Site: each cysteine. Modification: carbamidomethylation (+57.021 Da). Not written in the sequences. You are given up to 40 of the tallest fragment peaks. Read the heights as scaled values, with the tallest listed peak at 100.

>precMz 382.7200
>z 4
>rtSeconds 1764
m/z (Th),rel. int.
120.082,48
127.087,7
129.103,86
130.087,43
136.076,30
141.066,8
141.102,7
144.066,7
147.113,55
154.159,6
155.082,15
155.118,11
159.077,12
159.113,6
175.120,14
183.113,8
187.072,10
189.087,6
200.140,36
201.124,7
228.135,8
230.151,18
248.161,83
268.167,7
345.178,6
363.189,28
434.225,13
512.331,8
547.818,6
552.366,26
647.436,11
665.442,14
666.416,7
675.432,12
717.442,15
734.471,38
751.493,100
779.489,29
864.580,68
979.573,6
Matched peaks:
- y1 +K, 147.113
- y2 +T, 248.161
- y3 +D, 363.189
- y4 +A, 434.225
- b2 +NL, 228.135
- b4 +RK, 512.331
- b7 +PGI, 779.489
- b10^2 +LSD, 547.818
- y1-H2O, 129.103
- y1-NH3, 130.087
- y2-H2O, 230.151
- y3-H2O, 345.178
- a2, 200.140
- a7, 751.493
- internal-PGI, 268.167
What it could be:
1. NLRKPGILSDADTK (prob. 0.99)
Modified residues: none | Calculated monoisotopic mass: 1526.8417 Da | Precursor mass error: +6.0 ppm | Share of listed intensity explained: 57% | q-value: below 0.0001 | From protein: Large ribosomal subunit protein bL35 (rpmI, A0A0B7H2W3) | Residues: 43-56

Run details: Conditions of this sample: material: cell pellet. Protease: trypsin. Tandem mass spectra were obtained on Q Exactive.